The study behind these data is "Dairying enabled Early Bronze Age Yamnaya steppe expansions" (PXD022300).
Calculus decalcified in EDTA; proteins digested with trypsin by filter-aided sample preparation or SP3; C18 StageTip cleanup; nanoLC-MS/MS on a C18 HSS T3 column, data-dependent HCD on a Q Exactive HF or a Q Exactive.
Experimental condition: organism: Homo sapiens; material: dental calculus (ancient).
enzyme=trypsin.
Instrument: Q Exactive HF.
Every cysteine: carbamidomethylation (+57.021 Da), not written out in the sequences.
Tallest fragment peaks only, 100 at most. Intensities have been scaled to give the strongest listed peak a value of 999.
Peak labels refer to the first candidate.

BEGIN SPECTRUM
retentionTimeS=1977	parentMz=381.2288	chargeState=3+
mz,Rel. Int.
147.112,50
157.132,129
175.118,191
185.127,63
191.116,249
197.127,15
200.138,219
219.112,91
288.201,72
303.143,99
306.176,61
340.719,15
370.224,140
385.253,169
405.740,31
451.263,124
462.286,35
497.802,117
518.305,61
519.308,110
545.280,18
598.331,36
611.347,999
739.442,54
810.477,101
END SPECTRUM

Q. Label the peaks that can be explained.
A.
y1	175.118
y2	288.201
y3	385.253
y5	611.347
y5(2+)	306.176
y6	739.442
y6(2+)	370.224
y7	810.477
y7(2+)	405.740
y8(2+)	462.286
y9(2+)	497.802
b2	219.112
a2	191.116
int(AI-CO)	157.132
int(AI)	185.127
int(AK)	200.138

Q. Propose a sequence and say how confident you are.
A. FAIAKPEPLR, probability 0.99

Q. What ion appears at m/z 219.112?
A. m/z 219.112 corresponds to b2, i.e. the first 2 residues (FA), charge 1+.

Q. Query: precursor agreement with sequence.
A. Calculated m/z 381.2291 implies an error of -0.8 ppm.

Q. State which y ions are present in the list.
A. y1, y2, y3, y5, y6, y7, y8 and y9.

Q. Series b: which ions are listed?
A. b2.